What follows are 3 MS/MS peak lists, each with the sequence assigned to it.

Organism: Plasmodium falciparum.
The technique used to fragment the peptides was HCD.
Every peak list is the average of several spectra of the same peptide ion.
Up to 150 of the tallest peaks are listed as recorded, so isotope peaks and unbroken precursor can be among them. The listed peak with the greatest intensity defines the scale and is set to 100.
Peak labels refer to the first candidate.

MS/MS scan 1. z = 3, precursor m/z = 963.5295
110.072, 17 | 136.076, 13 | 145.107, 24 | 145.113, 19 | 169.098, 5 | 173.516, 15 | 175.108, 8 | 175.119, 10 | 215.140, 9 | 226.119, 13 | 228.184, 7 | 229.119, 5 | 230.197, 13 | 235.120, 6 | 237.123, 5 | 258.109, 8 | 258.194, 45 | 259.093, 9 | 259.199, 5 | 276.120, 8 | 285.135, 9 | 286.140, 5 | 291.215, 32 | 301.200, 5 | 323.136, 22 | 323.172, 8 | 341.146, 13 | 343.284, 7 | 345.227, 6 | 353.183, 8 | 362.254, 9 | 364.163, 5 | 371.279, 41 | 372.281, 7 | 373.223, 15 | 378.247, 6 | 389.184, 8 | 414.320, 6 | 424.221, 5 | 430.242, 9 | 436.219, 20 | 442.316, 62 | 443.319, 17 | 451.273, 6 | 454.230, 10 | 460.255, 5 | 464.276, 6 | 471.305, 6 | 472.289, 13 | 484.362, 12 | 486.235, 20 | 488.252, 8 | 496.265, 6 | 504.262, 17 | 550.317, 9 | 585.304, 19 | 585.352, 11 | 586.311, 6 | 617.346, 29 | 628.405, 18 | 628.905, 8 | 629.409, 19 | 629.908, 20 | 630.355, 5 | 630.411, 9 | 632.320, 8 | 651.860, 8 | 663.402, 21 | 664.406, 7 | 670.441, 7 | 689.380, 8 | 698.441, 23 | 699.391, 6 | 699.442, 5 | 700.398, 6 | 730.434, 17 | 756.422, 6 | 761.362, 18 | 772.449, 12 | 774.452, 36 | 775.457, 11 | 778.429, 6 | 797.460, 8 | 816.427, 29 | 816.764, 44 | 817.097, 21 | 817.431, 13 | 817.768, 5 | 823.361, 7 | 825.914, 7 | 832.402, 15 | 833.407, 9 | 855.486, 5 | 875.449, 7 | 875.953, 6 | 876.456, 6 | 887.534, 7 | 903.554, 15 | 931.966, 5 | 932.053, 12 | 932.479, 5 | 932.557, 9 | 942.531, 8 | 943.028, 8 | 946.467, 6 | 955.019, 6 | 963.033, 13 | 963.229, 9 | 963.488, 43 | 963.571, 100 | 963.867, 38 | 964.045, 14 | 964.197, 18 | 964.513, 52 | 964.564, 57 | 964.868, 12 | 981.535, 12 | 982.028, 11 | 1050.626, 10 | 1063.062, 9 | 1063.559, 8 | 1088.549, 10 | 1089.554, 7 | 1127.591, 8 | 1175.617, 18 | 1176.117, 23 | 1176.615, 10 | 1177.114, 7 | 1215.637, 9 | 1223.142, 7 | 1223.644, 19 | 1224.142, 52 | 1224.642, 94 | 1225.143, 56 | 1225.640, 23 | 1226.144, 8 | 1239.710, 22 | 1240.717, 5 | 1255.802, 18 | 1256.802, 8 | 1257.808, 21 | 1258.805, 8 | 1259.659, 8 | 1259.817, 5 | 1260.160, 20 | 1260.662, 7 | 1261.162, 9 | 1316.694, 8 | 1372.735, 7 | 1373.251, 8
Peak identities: y_1 +K[iTRAQ4plex] = 291.22; y_2 +A = 362.25; y_4 +GM = 550.32; y_5 +L = 663.40; y_6 +D = 778.43; y_7 +K[iTRAQ4plex] = 1050.63; y_9^2+ +HD = 651.86; y_12^2+ +TSC[Carbamidomethyl] = 825.91; y_13^2+ +V = 875.45; y_15^2+ +VI = 981.54; y_16^2+ +Y = 1063.06; y_18^2+ +PQ = 1175.62; y_19^2+ +P = 1224.14; y_19^3+ = 816.43; y_20^2+ +A = 1259.66; b_1 +[iTRAQ4plex]-L = 258.19; b_2 +I = 371.28; b_3 +A = 442.32; y_2-NH3 = 345.23; y_19-NH3^2+ = 1215.64; a_1 = 230.20; a_2 = 343.28; a_3 = 414.32; int. DLG = 286.14; int. PPQ = 323.17; int. PQY = 389.18; int. PPQY = 486.24; int. PQYV = 488.25; int. PPQYV = 585.30; int. PQYVIV = 700.40; immonium H = 110.07; immonium Y = 136.08; whole tag = 145.11; b_1 M+1 = 259.20; b_2 M+1 = 372.28; b_3 M+1 = 443.32; int. PPQYV M+1 = 586.31; y_5 M+1 = 664.41; y_19^3+ M+1 = 816.76; y_19^3+ M+2 = 817.10; y_19^3+ M+3 = 817.43; y_13^2+ M+1 = 875.95; y_13^2+ M+2 = 876.46; y_15^2+ M+1 = 982.03; y_16^2+ M+1 = 1063.56; y_18^2+ M+1 = 1176.12; y_18^2+ M+2 = 1176.62; y_18^2+ M+3 = 1177.11; y_19^2+ M+1 = 1224.64; y_19^2+ M+2 = 1225.14; y_19^2+ M+3 = 1225.64; y_20^2+ M+1 = 1260.16; y_20^2+ M+2 = 1260.66; y_20^2+ M+3 = 1261.16
Putative peptide: [iTRAQ4plex]-LIAPPQYVIVTSC[Carbamidomethyl]HDK[iTRAQ4plex]DLGMAK[iTRAQ4plex], probability 0.99
Backbone bonds with an ion: 15 of 21

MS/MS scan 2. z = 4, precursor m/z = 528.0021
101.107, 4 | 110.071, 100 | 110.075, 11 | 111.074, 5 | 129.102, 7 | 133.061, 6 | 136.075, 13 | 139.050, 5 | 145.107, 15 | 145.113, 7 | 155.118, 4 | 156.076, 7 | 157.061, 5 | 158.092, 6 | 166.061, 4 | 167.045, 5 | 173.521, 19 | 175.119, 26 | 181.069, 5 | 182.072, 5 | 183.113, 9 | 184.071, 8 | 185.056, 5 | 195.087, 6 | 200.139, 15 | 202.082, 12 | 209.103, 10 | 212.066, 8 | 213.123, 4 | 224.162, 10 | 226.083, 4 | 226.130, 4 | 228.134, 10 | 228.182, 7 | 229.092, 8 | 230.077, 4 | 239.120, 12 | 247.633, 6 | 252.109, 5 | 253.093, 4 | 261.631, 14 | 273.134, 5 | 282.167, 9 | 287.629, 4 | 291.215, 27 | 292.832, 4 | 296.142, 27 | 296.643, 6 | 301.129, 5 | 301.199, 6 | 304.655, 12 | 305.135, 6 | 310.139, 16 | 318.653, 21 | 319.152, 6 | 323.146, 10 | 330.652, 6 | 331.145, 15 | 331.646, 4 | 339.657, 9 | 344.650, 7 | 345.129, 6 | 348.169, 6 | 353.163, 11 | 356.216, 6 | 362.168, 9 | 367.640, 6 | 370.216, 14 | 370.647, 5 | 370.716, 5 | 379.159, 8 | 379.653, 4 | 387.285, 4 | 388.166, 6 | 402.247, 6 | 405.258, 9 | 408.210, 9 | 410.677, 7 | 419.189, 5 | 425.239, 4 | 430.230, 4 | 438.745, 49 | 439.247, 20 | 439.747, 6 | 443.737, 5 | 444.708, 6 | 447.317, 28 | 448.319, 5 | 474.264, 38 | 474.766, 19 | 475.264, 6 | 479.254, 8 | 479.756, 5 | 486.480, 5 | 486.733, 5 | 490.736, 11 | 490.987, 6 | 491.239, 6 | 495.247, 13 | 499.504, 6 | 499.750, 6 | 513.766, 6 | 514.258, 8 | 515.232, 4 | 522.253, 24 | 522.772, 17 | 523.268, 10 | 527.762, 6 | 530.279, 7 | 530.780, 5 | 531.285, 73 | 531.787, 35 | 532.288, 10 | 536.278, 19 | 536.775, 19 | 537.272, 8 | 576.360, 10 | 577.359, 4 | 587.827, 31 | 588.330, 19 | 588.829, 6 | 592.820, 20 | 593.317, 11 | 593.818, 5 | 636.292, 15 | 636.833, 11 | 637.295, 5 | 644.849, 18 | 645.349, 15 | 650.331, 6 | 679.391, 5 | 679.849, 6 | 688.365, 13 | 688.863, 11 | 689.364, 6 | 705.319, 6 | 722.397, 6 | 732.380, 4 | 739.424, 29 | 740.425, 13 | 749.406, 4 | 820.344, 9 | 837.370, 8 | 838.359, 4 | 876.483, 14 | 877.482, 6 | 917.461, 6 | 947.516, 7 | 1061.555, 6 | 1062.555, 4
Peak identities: y_1 +R = 175.12; y_2 +K[iTRAQ4plex] = 447.32; y_2^2+ = 224.16; y_3 +E = 576.36; y_4 +Y = 739.42; y_4^2+ = 370.22; y_5 +H = 876.48; y_5^2+ = 438.75; y_5^3+ = 292.83; y_6 +A = 947.52; y_6^2+ = 474.26; y_7 +N = 1061.56; y_7^2+ = 531.29; y_8^2+ +I = 587.83; y_9^2+ +N = 644.85; y_9^3+ = 430.23; y_10^2+ +S = 688.37; b_1 +[iTRAQ4plex]-H = 282.17; b_5^2+ = 367.64; y_1-NH3 = 158.09; y_4-NH3 = 722.40; y_7-NH3^2+ = 522.77; y_10-NH3^2+ = 679.85; b_3-H3PO4 = 408.21; b_4-H3PO4 = 522.25; b_4-H3PO4^2+ = 261.63; b_5-H3PO4 = 636.29; b_5-H3PO4^2+ = 318.65; b_6-H3PO4^2+ = 362.17; b_7-H3PO4 = 837.37; b_7-H3PO4^2+ = 419.19; int. NS-H2O = 184.07; int. NI-CO = 200.14; int. NS = 202.08; int. AH = 209.10; int. NI = 228.13; int. NN = 229.09; int. HY-CO = 273.13; int. HY = 301.13; int. NAH = 323.15; int. EK[iTRAQ4plex] = 402.25; immonium H = 110.07; immonium Y = 136.08; whole tag = 145.11; immonium H M+1 = 111.07; b_5-H3PO4^2+ M+1 = 319.15; y_4^2+ M+1 = 370.72; y_5^2+ M+1 = 439.25; y_5^2+ M+2 = 439.75; y_2 M+1 = 448.32; y_6^2+ M+1 = 474.77; y_6^2+ M+2 = 475.26; y_7-NH3^2+ M+1 = 523.27; y_7^2+ M+1 = 531.79; y_7^2+ M+2 = 532.29; y_3 M+1 = 577.36; y_8^2+ M+1 = 588.33; y_8^2+ M+2 = 588.83; b_5-H3PO4 M+1 = 637.30; y_9^2+ M+1 = 645.35; y_10^2+ M+1 = 688.86; y_10^2+ M+2 = 689.36; y_4 M+1 = 740.43; b_7-H3PO4 M+1 = 838.36; y_5 M+1 = 877.48; y_7 M+1 = 1062.56
Putative peptide: [iTRAQ4plex]-HGS[Phospho]NNSNINAHYEK[iTRAQ4plex]R, probability 0.99
Backbone bonds with an ion: 11 of 14

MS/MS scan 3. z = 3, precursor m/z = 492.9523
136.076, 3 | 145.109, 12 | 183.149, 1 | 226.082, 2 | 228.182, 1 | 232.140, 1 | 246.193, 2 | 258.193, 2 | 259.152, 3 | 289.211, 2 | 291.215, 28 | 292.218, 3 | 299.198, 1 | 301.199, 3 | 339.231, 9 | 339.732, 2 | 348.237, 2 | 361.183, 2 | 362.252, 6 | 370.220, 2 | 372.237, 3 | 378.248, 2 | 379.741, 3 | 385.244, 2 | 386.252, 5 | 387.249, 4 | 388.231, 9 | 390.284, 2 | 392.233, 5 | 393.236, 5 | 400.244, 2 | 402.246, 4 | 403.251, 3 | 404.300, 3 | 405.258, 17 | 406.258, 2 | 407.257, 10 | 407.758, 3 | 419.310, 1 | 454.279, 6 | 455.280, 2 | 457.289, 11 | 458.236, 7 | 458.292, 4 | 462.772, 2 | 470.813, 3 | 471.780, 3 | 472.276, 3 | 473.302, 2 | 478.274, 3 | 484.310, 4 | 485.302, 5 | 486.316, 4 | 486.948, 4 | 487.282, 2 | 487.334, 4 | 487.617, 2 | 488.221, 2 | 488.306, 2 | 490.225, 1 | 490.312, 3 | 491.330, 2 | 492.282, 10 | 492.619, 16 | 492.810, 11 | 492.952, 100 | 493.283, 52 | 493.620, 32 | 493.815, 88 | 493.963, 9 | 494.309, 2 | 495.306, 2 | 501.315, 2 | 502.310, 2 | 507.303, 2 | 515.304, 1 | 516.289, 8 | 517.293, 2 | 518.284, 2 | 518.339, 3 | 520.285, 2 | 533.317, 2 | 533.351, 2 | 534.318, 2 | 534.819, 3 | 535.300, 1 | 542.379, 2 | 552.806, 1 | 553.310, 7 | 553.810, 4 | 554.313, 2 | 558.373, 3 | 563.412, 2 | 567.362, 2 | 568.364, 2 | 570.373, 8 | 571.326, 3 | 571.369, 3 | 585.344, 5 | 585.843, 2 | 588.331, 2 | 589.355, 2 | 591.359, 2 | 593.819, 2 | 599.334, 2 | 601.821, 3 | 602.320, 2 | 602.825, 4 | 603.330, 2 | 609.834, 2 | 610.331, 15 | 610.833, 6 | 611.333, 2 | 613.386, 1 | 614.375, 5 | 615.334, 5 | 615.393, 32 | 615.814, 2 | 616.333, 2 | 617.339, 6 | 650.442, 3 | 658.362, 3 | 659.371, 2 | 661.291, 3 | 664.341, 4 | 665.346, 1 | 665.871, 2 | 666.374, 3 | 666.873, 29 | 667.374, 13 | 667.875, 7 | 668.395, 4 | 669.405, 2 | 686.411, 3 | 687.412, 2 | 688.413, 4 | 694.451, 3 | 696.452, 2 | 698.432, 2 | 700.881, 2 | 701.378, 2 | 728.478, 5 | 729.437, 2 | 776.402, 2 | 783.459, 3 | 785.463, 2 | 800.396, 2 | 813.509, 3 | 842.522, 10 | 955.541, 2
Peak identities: y_1 +K[iTRAQ4plex] = 291.22; y_2 +K[iTRAQ4plex] = 563.41; y_3 +S = 650.44; y_4 +Y = 813.51; y_4^2+ = 407.26; y_5^2+ +E = 471.78; y_6^2+ +Y = 553.31; y_7^2+ +N = 610.33; b_1 +[iTRAQ4plex]-L = 258.19; b_2 +N = 372.24; b_3 +Y = 535.30; b_4 +E = 664.34; b_7^2+ +YSK[iTRAQ4plex] = 593.82; y_5-H2O^2+ = 462.77; y_7-NH3^2+ = 601.82; a_3 = 507.30; precursor-H2O^3+ = 486.95; precursor^3+ = 492.95; immonium Y = 136.08; whole tag = 145.11; y_1 M+1 = 292.22; y_4^2+ M+1 = 407.76; y_5^2+ M+1 = 472.28; precursor-H2O^3+ M+1 = 487.28; precursor-H2O^3+ M+2 = 487.62; precursor^3+ M+1 = 493.28; precursor^3+ M+2 = 493.62; precursor^3+ M+3 = 493.96; y_6^2+ M+1 = 553.81; y_6^2+ M+2 = 554.31; y_7-NH3^2+ M+1 = 602.32; y_7^2+ M+1 = 610.83; y_7^2+ M+2 = 611.33; b_4 M+1 = 665.35
Putative peptide: [iTRAQ4plex]-LNYEYSK[iTRAQ4plex]K[iTRAQ4plex], probability 0.99
Backbone bonds with an ion: 7 of 7